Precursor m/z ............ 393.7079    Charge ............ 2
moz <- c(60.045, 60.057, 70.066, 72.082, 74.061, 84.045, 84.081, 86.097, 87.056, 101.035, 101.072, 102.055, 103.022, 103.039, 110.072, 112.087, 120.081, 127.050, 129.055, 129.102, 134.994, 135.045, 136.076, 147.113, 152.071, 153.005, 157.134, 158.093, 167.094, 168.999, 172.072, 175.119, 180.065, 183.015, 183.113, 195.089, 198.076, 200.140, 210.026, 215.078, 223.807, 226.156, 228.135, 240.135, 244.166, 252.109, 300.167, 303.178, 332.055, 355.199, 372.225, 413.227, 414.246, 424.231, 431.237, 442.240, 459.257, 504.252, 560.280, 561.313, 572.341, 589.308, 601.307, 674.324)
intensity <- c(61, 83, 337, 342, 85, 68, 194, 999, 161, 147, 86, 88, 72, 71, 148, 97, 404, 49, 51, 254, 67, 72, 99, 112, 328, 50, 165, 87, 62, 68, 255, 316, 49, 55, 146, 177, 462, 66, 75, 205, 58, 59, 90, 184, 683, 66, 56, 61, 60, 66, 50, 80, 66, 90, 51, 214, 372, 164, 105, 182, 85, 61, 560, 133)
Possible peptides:
- [Carbamyl]-GNISQPK (probable)
Elemental formula: C32H55N11O12; Precursor mass error: -2.4 ppm; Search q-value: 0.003; Protein match: Large ribosomal subunit protein eL32 (RPL32, P38061); Position in protein: 48-54; Species: Saccharomyces cerevisiae; Order not shown by the fragments: none
Interpreted peaks: 60.045 [imm(S)], 70.066 [imm(P)], 84.045 [imm(Q-NH3)], 84.081 [imm(K-NH3)], 86.097 [imm(L/I)], 87.056 [imm(N)], 101.035 [b1], 101.072 [imm(Q)], 129.102 [y1-H2O], 147.113 [y1], 215.078 [b2], 226.156 [y2-H2O], 244.166 [y2], 300.167 [a3], 355.199 [y3-NH3], 372.225 [y3], 459.257 [y4], 572.341 [y5]

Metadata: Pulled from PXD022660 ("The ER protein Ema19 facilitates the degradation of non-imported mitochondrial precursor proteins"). Species listed for the study: Chlamydomonas reinhardtii and Saccharomyces cerevisiae. Sample details: material: cell lysate; medium: full medium with 2% glucose; extract: GFP-Trap co-immunoprecipitation, on-bead tryptic digest. The protein sample was treated with trypsin for digestion. MS/MS acquired on Q Exactive HF. Note that fragments of known charge are reported as if singly charged.